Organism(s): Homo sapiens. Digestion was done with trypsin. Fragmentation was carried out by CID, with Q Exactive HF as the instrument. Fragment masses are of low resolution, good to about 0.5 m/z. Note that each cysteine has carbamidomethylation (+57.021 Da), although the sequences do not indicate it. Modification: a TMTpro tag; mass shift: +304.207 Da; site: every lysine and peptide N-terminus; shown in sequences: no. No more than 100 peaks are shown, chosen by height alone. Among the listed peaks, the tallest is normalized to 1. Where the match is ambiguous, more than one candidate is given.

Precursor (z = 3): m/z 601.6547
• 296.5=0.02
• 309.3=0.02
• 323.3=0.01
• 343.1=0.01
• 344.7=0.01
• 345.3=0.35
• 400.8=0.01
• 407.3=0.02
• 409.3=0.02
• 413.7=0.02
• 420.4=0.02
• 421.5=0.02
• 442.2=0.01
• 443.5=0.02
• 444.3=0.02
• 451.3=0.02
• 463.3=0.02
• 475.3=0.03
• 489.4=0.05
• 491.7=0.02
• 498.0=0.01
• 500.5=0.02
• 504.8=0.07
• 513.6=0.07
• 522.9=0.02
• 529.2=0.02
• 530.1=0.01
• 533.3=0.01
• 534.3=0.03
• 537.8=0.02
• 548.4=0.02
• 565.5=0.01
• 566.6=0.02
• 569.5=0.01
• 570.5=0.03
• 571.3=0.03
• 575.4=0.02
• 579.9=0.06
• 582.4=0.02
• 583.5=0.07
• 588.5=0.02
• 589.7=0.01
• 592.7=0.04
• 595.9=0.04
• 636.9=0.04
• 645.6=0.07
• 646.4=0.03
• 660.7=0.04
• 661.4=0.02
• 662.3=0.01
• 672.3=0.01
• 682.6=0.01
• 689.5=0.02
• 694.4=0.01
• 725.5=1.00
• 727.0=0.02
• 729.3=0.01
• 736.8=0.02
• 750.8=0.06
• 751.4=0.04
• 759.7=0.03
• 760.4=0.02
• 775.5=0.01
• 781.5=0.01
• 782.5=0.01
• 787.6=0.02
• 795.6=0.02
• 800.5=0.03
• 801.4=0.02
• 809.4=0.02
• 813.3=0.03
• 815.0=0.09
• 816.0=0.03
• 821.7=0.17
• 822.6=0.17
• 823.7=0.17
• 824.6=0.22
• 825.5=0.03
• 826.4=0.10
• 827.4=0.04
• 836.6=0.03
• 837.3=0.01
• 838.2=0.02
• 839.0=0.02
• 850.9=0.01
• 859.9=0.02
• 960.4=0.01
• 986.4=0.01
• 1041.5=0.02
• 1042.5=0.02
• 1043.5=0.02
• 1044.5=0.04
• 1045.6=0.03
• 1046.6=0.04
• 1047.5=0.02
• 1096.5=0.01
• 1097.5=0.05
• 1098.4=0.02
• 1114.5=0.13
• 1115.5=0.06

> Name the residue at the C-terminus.
R = arginine.

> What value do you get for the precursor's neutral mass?
1801.942 Da = 3 × (m/z − 1.00728).

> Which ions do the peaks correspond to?
345.3 -> b3(2+) | 661.4 -> a3 | 815.0 -> b11(2+) | 826.4 -> y7 | 827.4 -> y7 isotope | 1114.5 -> y9 | 1115.5 -> y9 isotope

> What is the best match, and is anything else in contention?
RLDQCPESPLQR
Confidence: confident, 99%

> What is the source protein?
Keratinocyte proline-rich protein (KPRP, Q5T749), residues 387 to 398.